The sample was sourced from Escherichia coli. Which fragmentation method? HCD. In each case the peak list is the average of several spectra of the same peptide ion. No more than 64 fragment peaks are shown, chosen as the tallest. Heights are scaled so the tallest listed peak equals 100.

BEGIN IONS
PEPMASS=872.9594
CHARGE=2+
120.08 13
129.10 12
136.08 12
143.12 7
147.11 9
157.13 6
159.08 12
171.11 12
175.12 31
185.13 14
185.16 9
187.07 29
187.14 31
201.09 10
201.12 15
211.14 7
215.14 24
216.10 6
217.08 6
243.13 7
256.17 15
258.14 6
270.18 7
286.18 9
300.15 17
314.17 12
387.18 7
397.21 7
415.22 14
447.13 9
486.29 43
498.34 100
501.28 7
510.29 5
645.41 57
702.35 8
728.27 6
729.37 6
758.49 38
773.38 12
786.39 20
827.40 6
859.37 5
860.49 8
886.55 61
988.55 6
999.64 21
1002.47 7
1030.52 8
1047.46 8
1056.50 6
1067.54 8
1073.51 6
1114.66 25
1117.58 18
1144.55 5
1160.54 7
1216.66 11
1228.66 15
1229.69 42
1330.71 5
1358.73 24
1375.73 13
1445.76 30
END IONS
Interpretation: GELSEDDIQLFPLLR
Probability correct: 0.99
PTMs: none; Chemical formula: C78H125N19O26; Cleavages seen: 11 of 14; Species: Escherichia coli; Order not fixed by the main ion series: G1-E2, P12-L14
Labelled peaks: {"y1": 175.12, "y4": 498.34, "y5": 645.41, "y6": 758.49, "y7": 886.55, "y8": 999.64, "y9": 1114.66, "y10": 1229.69, "y11": 1358.73, "y12": 1445.76, "b2": 187.07, "b3": 300.15, "b4": 387.18, "b8": 859.37, "b7-H2O": 728.27, "a2": 159.08, "internal LS": 201.12, "internal PL": 211.14, "internal EL-CO": 215.14, "internal SE": 217.08, "internal EL": 243.13, "internal SEDD": 447.13, "imm(F)": 120.08}